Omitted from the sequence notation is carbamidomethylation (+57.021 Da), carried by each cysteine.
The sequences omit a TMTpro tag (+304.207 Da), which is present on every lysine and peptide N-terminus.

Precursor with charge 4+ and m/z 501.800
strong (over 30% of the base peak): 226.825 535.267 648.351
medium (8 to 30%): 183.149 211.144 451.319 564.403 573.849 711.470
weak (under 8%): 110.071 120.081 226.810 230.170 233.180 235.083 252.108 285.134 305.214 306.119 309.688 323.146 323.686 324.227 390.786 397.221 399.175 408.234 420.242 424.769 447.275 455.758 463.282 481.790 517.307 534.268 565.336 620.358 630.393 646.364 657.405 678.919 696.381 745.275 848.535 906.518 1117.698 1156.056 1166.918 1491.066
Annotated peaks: [(451.319, "y1"), (564.403, "y2"), (711.470, "y3"), (848.535, "y4"), (424.769, "y4^2+"), (481.790, "y5^2+"), (517.307, "y6^2+"), (573.849, "y7^2+"), (630.393, "y8^2+"), (678.919, "y9^2+"), (420.242, "b1"), (535.267, "b2"), (648.351, "b3"), (565.336, "y7-NH3^2+"), (620.358, "a3"), (183.149, "internal IP-CO"), (211.144, "internal IP"), (252.108, "internal NH"), (285.134, "internal HF"), (323.146, "internal ANH"), (324.227, "internal IPL"), (399.175, "internal NHF"), (646.364, "internal PLLANH"), (110.071, "imm(H)"), (120.081, "imm(F)"), (305.214, "intact tag")]
Likeliest peptide: DDIPLLANHFLK
Confidence: high, 99%
Elemental formula: C81[13C]14H152N18[15N]4O24 | Calculated mass: 2003.1701 Da | Bonds covered: 11 of 11 | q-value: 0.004 | From protein: Regulator protein pilR (pilR, Q6MMW0) | Location: 319-330 | Protein's organism: Bdellovibrio bacteriovorus | Residues the ladder does not order: none

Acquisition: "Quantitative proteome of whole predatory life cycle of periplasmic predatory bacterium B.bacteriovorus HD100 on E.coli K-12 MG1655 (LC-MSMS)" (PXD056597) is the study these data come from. The sample derives from Bdellovibrio bacteriovorus HD100. The sample: strain: HD100 and K-12 MG1655; material: cell pellet; genotype: wild type; medium: Ca/HEPES buffer. Protease: trypsin. Mass spectrometer used: Orbitrap Fusion Lumos.